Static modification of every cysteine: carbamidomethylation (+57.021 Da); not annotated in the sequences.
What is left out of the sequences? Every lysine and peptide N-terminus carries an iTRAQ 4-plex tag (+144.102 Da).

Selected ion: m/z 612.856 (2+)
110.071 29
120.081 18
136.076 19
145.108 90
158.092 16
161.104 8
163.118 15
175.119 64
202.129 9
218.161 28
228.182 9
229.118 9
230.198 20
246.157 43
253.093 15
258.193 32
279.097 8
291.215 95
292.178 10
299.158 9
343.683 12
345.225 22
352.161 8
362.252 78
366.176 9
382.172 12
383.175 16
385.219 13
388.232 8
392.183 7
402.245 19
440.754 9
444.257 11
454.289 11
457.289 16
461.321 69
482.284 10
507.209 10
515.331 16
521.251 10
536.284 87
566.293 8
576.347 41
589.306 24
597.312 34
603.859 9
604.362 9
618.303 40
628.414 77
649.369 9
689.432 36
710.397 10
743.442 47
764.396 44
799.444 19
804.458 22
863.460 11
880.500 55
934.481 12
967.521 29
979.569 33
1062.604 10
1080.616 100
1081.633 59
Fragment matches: {"y1": 291.22, "y2": 362.25, "y3": 461.32, "y4": 576.35, "y5": 689.43, "y6": 804.46, "y7": 967.52, "b1": 258.19, "b3": 536.28, "b4": 649.37, "b5": 764.40, "b6": 863.46, "a1": 230.20, "YDI internal": 392.18, "YDID internal": 507.21, "Imm-Y": 136.08, "whole tag": 145.11}
Top candidate: LYDIDVAK (prob. 98%)
Molecular formula: C51[13C]6H93N11[15N]2O16 | Share of listed intensity explained: 40% | Organism: Mus musculus | Measured neutral mass: 1223.697 Da
Another precursor seems to contribute: TVHDLIGGLR/2 at m/z 612.86, with y1 175.12, b2 345.23, y4 402.25, b3 482.28, y5 515.33, b4 597.31, y6 628.41, b5 710.40, y7 743.44, b7 880.50, y9 979.57

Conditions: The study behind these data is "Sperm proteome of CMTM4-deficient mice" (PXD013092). The sample was taken from Mus musculus. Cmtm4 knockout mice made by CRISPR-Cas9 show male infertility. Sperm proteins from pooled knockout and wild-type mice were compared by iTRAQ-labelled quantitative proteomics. Conditions of this sample: material: sperm; itraq mix: Cmtm4 knockout and wild type. Digestion protease: trypsin. Tandem mass spectra were obtained on Q Exactive.